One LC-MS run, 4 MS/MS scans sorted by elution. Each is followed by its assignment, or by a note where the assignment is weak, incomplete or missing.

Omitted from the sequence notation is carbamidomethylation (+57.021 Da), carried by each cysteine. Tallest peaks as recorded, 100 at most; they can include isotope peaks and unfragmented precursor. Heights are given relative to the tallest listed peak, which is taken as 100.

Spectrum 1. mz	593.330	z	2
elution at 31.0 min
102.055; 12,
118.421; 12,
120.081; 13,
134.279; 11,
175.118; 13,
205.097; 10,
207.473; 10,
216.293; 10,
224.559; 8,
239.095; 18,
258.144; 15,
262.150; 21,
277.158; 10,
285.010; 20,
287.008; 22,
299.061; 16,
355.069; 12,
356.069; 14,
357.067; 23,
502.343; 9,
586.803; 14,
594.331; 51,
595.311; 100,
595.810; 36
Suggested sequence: unassigned

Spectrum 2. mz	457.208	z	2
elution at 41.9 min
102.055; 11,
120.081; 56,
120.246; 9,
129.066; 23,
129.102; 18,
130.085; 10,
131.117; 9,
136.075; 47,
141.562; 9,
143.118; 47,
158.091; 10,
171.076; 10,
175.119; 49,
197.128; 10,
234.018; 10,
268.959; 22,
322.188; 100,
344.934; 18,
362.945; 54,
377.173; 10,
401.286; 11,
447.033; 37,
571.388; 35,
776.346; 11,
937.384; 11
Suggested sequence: unknown

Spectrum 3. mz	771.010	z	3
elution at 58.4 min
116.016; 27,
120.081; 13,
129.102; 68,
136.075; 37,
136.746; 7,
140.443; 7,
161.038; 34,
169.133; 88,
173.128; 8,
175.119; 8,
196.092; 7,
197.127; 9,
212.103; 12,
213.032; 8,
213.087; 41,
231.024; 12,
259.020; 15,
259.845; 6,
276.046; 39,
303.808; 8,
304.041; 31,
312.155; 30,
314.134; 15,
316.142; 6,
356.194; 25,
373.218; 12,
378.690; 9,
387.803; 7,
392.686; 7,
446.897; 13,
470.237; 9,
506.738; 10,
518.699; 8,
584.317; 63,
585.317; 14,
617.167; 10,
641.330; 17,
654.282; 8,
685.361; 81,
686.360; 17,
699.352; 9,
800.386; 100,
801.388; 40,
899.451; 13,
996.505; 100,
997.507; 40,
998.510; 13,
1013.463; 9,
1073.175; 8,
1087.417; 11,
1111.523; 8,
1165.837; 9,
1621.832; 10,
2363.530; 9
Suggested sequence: no reliable match

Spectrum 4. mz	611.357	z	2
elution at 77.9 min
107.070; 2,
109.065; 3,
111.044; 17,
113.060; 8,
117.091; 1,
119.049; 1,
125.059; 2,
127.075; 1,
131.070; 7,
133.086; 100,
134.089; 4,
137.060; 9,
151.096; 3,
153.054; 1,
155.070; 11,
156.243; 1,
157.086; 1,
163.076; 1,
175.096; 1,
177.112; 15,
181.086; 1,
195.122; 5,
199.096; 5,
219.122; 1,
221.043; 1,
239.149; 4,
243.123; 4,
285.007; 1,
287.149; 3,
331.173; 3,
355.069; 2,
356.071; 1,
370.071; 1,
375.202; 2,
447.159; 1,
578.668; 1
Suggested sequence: LRPAAAGLPEAR [0.35]
Fragment ions:
375.202  y3

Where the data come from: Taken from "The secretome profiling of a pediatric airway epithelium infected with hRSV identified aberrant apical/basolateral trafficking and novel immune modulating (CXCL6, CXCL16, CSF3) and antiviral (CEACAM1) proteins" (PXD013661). The sample was obtained from Homo sapiens. TCA/acetone precipitation, RapiGest, reduction/alkylation, trypsin digestion, C18 stage-tip desalting; nanoLC (C18, 90 min gradient) on Q Exactive, data-dependent HCD, label-free. Digestion protease: trypsin. These are HCD spectra acquired on Q Exactive.